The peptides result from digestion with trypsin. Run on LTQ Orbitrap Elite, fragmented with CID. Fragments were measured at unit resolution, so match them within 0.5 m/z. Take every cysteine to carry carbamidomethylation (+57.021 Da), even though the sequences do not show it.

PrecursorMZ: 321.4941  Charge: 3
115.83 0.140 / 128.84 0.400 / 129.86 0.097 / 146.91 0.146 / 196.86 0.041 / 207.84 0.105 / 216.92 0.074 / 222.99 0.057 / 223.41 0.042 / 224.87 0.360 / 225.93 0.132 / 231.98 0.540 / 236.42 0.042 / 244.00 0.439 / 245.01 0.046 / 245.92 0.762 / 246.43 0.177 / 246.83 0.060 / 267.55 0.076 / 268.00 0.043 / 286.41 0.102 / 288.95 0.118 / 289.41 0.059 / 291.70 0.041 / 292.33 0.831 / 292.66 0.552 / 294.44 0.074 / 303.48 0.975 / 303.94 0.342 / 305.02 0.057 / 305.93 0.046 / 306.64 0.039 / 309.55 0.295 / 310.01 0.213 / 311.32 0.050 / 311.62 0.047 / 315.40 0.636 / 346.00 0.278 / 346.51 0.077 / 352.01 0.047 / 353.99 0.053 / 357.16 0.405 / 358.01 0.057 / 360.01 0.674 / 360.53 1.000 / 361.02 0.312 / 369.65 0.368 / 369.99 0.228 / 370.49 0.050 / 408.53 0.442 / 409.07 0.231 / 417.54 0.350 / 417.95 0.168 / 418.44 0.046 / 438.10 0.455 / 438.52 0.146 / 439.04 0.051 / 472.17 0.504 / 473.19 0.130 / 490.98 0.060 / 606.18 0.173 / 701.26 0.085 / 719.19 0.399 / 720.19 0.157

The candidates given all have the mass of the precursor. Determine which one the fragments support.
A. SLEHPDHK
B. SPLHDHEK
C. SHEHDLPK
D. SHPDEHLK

SHEHDLPK (C). Totals of matched b and y ions: 3 for A, 3 for B, 17 for C and 6 for D.

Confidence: 99%
Peak identities: 360.53 b6++ | 303.48 b5++ | 245.92 b4++ | 315.40 precursor-H2O+++ | 292.66 y7+++ | 472.17 y4+ | 438.10 y7++ | 408.53 b7++ | 244.00 y2+ | 357.16 y3+ | 719.19 b6+ | 369.65 y6++ | 224.87 b2+ | 606.18 b5+ | 720.19 b6+ iso1 | 146.91 y1+ | 473.19 y4+ iso1 | 490.98 b4+ | 358.01 y3+ iso1 | 353.99 b3+